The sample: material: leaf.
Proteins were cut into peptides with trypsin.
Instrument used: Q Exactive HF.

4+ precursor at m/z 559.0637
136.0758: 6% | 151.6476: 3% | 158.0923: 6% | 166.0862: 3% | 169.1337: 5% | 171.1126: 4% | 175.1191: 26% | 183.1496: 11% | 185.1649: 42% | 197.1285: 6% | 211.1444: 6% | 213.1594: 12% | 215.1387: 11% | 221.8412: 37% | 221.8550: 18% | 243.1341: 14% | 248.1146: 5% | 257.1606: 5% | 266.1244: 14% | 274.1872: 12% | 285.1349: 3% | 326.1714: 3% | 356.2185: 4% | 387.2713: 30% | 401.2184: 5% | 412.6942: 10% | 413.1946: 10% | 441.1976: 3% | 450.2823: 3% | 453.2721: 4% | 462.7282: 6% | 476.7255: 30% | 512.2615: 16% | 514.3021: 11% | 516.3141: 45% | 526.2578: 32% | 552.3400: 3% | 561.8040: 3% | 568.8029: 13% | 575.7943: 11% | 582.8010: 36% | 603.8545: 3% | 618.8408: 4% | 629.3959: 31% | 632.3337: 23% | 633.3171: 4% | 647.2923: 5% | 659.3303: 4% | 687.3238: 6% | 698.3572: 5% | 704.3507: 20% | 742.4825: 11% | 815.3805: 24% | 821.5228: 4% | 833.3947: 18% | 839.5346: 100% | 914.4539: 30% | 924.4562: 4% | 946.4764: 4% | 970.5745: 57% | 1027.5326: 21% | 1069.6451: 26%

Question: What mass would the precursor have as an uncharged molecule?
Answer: 2232.226 Da, which is the difference m/z − 1.00728 multiplied by 4.

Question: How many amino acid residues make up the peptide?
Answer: Length: 20 residues.

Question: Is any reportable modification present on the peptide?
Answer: No modifications to list.

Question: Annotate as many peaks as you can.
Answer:
m/z 175.1191: y(1) +R
m/z 274.1872: y(2) +V
m/z 387.2713: y(3) +I
m/z 516.3141: y(4) +E
m/z 629.3959: y(5) +L
m/z 742.4825: y(6) +L
m/z 839.5346: y(7) +P
m/z 970.5745: y(8) +M
m/z 1069.6451: y(9) +V
m/z 603.8545: y(10)++ +H
m/z 213.1594: b(2) +IV
m/z 1027.5326: b(10)
m/z 582.8010: b(11)++ +H
m/z 632.3337: b(12)++ +V
m/z 158.0923: y(1)-NH3
m/z 257.1606: y(2)-NH3
m/z 821.5228: y(7)-H2O
m/z 185.1649: a(2)
m/z 183.1496: int. PL-CO
m/z 211.1444: int. PL
m/z 215.1387: int. LE-CO
m/z 243.1341: int. LE
m/z 266.1244: int. GAH
m/z 285.1349: int. HF
m/z 356.2185: int. LLE
m/z 413.1946: int. GAHF
m/z 453.2721: int. PLLE
m/z 633.3171: int. PAHVMP

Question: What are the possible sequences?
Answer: IVGAHFFSPAHVMPLLEIVR
Assignment confidence: 99%

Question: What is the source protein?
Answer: Glyoxysomal fatty acid beta-oxidation multifunctional protein MFP-a (KK1_004404, A0A151STI5), residues 439 to 458 (not unique: other genes encoding it, 1).

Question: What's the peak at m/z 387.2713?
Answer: What appears at m/z 387.2713 is y(3), namely the last 3 residues (IVR), charge 1+.